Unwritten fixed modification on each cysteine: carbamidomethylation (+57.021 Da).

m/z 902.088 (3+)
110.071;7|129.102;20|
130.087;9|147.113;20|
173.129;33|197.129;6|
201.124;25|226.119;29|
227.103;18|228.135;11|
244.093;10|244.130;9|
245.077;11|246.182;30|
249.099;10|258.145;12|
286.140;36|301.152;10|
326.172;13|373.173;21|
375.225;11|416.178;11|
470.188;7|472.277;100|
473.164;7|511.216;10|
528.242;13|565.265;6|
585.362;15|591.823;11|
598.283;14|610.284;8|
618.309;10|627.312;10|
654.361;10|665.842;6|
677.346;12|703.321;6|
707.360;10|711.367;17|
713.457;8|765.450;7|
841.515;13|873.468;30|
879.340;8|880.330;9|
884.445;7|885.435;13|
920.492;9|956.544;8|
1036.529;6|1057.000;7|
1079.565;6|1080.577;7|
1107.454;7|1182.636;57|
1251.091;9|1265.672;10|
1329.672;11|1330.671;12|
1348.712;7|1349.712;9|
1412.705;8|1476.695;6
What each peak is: y1-H2O at 129.102, y1-NH3 at 130.087, y1 at 147.113, y2 at 246.182, int(LGD) at 286.140, int(PEV) at 326.172, y3 at 375.225, int(PEDQ) at 470.188, y4 at 472.277, int(NNDE) at 473.164, y5 at 585.362, y10++ at 591.823, int(PEDQK) at 598.283, int(PEDQKL) at 711.367, y6 at 713.457, y7 at 841.515, y8 at 956.544, y10 at 1182.636, y11-CH4SO at 1265.672, y11 at 1329.672, y11 isotope at 1330.671, y12-CH4SO at 1412.705
Candidate: (ac)-SLGDLNNDENLM(ox)M(ox)PEDQKLPEVK with an M+1 precursor
Confidence: 85%
Runners-up: (ac)-SLGDLN(deam)NDENLM(ox)M(ox)PEDQKLPEVK [5%]
Either deamidation, or the instrument picked a heavier isotope.
Chemical formula: C112H183N29O44S2; Theoretical neutral mass: 2702.2415 Da; Matched intensity: 48%; Backbone bonds with an ion: 10 of 22; Neutral mass: 2703.242 Da (M+1 peak)

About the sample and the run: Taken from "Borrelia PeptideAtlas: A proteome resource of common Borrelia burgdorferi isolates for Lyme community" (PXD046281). The material is from Borreliella burgdorferi. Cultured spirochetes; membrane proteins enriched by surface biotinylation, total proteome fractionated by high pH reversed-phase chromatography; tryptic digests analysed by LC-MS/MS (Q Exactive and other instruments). Recorded for this sample: run type: fraction series; strain: B31-5A4; extract: total proteome, high pH reversed-phase fractionation; fraction: fraction 10.